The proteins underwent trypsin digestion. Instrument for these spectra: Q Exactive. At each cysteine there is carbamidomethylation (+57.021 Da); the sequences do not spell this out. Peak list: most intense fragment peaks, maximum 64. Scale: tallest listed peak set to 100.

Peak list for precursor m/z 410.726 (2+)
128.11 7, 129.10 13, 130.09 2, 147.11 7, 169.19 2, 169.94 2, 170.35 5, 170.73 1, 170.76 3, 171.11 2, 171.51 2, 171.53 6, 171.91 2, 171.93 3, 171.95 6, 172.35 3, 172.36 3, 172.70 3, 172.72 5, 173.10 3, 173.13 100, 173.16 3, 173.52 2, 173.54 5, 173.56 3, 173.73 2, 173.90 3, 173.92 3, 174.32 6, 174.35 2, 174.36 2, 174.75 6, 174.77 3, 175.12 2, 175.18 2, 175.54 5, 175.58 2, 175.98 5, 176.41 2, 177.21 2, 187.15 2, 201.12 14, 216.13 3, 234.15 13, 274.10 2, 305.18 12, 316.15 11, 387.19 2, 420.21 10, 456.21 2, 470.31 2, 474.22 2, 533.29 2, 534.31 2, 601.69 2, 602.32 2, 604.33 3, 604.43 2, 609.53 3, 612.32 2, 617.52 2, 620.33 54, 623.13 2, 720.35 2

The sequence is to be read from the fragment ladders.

A precursor at m/z 410.726 with charge 2+ means a neutral mass of 819.437 Da.

We read the y series from the C-terminus, starting from water plus a proton (19.018):
y1 147.11: +128.09 = K
y2 234.15: +87.04 = S
y3 305.18: +71.03 = A
y4 420.21: +115.03 = D
y5 533.29: +113.08 = L/I
y6 620.33: +87.04 = S
What remains between the final y ion and the whole peptide (MH+)? 200.11 = possibly L/I + S, or T + V

These singly charged ions give only part of the sequence: [gap 200.11]SLDASK. Mass does not tell L from I, so L stands for either.

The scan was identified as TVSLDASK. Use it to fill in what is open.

The gap of 200.11 is TV, calculated 200.116.
Total: 819.434 Da calculated, 819.437 Da from the precursor.

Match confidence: 99%
Annotated peaks: y1-H2O = 129.10 | y1-NH3 = 130.09 | y1 = 147.11 | a2 = 173.13 | b2 = 201.12 | y2-H2O = 216.13 | y2 = 234.15 | internal DAS = 274.10 | y3 = 305.18 | internal SLD = 316.15 | internal SLDA = 387.19 | y4 = 420.21 | y5 = 533.29 | y6-H2O = 602.32 | y6 = 620.33